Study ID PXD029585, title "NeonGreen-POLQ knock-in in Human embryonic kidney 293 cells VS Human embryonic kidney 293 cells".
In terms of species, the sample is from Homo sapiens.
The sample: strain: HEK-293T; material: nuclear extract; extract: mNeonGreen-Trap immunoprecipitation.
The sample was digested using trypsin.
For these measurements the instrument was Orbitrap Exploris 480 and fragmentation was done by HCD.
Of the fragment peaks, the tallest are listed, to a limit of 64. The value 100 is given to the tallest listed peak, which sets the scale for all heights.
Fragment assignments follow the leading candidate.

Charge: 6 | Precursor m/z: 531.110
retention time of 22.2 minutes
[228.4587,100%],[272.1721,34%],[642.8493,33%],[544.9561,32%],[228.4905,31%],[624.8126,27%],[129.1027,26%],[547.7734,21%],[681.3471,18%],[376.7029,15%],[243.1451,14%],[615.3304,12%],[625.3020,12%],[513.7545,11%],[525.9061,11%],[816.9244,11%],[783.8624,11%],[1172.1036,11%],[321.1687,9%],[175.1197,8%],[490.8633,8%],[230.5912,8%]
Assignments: y1 175.1197, b3 243.1451, y2 272.1721, y16+++ 544.9561, b13++ 547.7734, b15++ 624.8126, y12++ 642.8493, b16++ 681.3471, y16++ 816.9244
Best candidate: GGKM[Oxidation]PGGPKPGGGPGLSTPGGHPKPPHRGGGEPR (toss-up)